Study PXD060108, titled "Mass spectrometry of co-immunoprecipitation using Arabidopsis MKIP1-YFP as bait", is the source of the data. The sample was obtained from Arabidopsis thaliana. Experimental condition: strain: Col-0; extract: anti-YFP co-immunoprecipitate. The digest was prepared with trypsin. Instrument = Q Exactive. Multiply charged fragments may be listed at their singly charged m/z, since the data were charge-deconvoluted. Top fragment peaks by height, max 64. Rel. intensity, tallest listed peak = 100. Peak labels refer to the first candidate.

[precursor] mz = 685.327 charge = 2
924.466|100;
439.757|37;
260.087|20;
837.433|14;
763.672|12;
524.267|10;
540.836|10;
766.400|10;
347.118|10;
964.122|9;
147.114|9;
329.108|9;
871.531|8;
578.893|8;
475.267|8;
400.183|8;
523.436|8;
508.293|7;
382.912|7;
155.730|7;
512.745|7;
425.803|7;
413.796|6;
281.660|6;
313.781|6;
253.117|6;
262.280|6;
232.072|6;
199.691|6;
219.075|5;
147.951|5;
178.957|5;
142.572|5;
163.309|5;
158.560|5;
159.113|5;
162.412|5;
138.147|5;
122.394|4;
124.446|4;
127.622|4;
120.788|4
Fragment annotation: 147.114 y(1); 260.087 b(3); 329.108 b(4)-H2O; 347.118 b(4); 524.267 y(4); 766.400 y(6); 837.433 y(7); 924.466 y(8)
Proposed peptide: SGDSVSALETFEK [almost certain]
Theoretical neutral mass: 1368.6409 Da
Intensity explained: 42%
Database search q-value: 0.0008
Measured neutral mass: 1368.639 Da
Residues the ladder does not order: S1-D3, L8-E9, T10-E12